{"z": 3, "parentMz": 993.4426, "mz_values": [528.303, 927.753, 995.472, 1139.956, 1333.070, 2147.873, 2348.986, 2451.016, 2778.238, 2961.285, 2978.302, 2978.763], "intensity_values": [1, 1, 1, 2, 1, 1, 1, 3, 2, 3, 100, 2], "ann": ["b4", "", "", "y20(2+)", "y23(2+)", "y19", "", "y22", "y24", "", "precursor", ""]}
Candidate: AELK[hydroxyisobutyryl]TAMSTPHVAEPAENEHDEQDEN (0.40); else other (0.60)
Neutral mass: 2977.306 Da

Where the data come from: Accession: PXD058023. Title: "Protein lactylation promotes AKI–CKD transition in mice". Sample species: Mus musculus. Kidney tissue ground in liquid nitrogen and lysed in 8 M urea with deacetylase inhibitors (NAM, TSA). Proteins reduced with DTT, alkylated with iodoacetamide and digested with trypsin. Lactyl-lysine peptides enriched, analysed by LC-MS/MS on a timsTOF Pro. Experimental condition: material: kidney. Cleaved with trypsin. The instrument was timsTOF Pro. Fragments with a clear isotope pattern were recalculated as singly charged ions.